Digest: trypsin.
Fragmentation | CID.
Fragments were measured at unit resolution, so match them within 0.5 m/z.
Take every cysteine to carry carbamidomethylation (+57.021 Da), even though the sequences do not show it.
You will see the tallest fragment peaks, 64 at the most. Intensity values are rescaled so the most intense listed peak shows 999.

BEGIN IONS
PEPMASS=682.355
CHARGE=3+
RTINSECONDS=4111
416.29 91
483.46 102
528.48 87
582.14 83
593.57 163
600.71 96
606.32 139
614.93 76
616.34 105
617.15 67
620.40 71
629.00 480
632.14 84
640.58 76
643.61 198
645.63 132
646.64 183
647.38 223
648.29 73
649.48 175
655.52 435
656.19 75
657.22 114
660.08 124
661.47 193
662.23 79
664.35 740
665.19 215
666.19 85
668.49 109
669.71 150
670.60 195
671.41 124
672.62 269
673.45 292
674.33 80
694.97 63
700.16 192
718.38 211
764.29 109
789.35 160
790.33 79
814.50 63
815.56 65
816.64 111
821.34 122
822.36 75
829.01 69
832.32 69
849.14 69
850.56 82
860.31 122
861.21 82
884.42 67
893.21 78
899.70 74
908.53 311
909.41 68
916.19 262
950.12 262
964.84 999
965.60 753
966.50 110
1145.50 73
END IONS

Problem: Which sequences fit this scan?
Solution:
  YANRPIVELEAAAEEELK 0.99

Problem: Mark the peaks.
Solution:
593.57,b10++
616.34,y11++
629.00,b11++
647.38,y5
648.29,y5 M+1
655.52,b12-H2O++
664.35,b12++
700.16,b13++
718.38,y6
764.29,b14++
789.35,y7
790.33,y7 M+1
814.50,b7
829.01,b15++
849.14,y15++
860.31,y8
861.21,y8 M+1
884.42,b16-H2O++
950.12,b17++